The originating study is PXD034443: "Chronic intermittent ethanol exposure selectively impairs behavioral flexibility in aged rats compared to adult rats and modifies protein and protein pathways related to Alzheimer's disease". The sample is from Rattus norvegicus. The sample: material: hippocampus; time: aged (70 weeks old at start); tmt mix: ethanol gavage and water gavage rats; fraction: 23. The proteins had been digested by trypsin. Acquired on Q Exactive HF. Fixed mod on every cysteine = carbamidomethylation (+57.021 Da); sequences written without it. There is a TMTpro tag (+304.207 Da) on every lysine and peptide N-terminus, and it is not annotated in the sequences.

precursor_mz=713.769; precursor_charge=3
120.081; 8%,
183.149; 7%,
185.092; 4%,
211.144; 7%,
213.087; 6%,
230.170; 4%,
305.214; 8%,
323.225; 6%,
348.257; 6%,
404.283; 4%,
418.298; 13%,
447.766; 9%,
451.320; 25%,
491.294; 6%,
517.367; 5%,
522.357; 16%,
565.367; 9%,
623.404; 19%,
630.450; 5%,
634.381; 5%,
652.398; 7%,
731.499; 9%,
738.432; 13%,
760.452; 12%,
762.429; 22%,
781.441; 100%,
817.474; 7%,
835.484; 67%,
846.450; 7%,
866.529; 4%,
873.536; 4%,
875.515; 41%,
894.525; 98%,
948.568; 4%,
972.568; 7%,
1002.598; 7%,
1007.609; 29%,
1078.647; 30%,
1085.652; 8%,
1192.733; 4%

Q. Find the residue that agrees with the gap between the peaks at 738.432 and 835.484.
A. It works out to 97.052, which fits proline (P) (residue mass 97.053).

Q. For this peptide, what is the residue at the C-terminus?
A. Lysine, written K.

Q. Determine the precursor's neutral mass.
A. In daltons, 2138.285, from (m/z − 1.00728) × 3.

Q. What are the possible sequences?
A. IFSELLALLPDTAK (confidence 0.99)

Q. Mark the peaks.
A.
- b4, 781.441
- b5, 894.525
- y5, 835.484
- b7, 1078.647
- b6, 1007.609
- y1, 451.320
- y3, 623.404
- y2, 522.357
- y4, 738.432
- b1, 418.298
- b2, 565.367
- tag ion, 305.214
- immonium F, 120.081
- int LP, 211.144
- int LP-CO, 183.149
- b3, 652.398
- y5-H2O, 817.474
- int PD, 213.087
- a5, 866.529
- y6, 948.568
- int PD-CO, 185.092

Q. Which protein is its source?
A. RING-type E3 ubiquitin transferase (Zfp598, D3ZR64), residues 811 to 824.

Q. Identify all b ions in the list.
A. b1, b2, b3, b4, b5, b6 and b7.

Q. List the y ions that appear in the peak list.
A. y1, y2, y3, y4, y5 and y6.